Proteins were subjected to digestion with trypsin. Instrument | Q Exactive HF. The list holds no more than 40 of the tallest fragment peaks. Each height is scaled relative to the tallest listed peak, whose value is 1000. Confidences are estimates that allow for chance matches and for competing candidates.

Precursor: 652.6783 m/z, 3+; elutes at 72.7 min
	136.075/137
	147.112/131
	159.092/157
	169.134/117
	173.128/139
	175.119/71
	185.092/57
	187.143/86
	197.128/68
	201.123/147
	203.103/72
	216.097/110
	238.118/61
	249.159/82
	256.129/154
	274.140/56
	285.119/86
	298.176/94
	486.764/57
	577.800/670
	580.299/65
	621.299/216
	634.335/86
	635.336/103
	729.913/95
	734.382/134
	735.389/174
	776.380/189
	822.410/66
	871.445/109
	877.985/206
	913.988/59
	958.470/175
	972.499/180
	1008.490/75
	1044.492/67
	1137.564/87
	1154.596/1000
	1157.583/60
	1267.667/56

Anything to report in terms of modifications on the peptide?
The answer is no.

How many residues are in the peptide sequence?
Its length is 18 residues.

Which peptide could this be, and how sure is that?
LSNTATTIPVSHISSNWK (confidence 99%)

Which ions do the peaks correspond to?
147.11 y1+, 621.30 y5+, 734.38 y6+, 871.45 y7+, 958.47 y8+, 1154.60 y10+, 577.80 y10++, 1267.67 y11+, 634.34 y11++, 735.39 y13++, 201.12 b2+, 1137.56 y10-NH3+, 173.13 a2+, 169.13 int PV-CO, 185.09 int TT-H2O, 197.13 int PV, 203.10 int TT, 216.10 int NT, 256.13 int TAT-H2O, 274.14 int TAT, 159.09 W immonium

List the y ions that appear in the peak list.
y1, y5, y6, y7, y8, y10, y11 and y13.

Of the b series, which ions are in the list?
b2.

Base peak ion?
m/z 1154.596 represents y10+, namely the last 10 residues (PVSHISSNWK), charge 1+.

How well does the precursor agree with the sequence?
Error +0.9 ppm vs. calculated m/z 652.6777.